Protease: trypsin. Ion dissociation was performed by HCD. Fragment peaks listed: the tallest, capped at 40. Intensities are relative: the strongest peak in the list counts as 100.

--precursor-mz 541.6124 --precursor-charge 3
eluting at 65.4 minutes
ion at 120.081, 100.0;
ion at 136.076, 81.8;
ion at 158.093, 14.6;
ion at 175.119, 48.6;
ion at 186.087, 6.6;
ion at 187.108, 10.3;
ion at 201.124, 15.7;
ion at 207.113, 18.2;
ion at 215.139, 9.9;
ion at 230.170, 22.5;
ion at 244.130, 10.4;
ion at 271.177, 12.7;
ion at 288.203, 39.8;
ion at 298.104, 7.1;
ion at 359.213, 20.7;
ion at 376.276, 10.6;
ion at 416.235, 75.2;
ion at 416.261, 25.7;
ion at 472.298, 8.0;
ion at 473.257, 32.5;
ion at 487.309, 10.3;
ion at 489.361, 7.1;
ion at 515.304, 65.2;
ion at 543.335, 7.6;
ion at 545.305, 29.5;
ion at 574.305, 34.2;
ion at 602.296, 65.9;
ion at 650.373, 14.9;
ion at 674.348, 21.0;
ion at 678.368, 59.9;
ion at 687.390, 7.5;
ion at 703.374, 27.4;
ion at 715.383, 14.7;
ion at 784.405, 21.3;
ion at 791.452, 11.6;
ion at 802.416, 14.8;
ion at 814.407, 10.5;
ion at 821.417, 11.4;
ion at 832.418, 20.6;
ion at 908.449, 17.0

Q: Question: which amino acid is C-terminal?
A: It is arginine (R).

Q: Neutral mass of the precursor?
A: 1621.815 Da, found by subtracting 1.00728 from the m/z and multiplying the difference by 3.

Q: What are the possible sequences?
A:
* [TMT6plex]-ENELSFEEGAIR [0.99]

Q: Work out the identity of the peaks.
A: immonium F (120.081); y1-NH3 (158.093); y1 (175.119); int LS (201.124); tag ion (230.170); y2-NH3 (271.177); y2 (288.203); b1 (359.213); y4 (416.261); b2 (473.257); y5 (545.305); a3 (574.305); b3 (602.296); y6 (674.348); a4 (687.390); b4 (715.383); b5-H2O (784.405); b5 (802.416); y7 (821.417); y8 (908.449)